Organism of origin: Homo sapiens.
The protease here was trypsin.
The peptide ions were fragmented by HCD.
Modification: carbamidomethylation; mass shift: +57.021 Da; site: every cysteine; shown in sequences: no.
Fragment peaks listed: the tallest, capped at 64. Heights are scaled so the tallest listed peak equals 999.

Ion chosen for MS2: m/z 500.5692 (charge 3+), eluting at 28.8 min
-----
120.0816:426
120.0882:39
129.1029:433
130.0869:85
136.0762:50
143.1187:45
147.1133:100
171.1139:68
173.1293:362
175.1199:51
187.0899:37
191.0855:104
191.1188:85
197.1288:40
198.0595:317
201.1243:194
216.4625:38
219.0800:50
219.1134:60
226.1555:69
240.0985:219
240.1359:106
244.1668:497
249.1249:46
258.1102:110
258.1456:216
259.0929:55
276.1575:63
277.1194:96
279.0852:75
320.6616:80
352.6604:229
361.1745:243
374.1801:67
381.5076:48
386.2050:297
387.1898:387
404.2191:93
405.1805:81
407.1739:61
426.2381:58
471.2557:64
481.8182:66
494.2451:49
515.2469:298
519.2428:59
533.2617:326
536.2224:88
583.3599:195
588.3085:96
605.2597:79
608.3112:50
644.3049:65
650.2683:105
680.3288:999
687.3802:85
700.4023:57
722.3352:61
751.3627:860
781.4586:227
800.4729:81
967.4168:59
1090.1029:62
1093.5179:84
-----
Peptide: M(+15.99)MKENVAFEQEK
Reliability: favoured, 65%
Alternative assignments: MM(+15.99)KENVAFEQEK (outside chance, 35%)
The fragments leave the site open.
Observed mass: 1498.686 Da
Peak assignments (best match):
120.0816	imm(F)
129.1029	y1-H2O
130.0869	y1-NH3
143.1187	int VA-CO
147.1133	y1
171.1139	int VA
191.1188	int AF-CO
219.1134	int AF
240.0985	int EQ-H2O
249.1249	int FE-CO
258.1102	int EQ
258.1456	y2-H2O
276.1575	y2
277.1194	int FE
279.0852	b2
386.2050	y3-H2O
387.1898	y3-NH3
404.2191	y3
405.1805	int FEQ
407.1739	b3
471.2557	int KENV
515.2469	y4-H2O
533.2617	y4
536.2224	b4
650.2683	b5
680.3288	y5
751.3627	y6
1093.5179	y9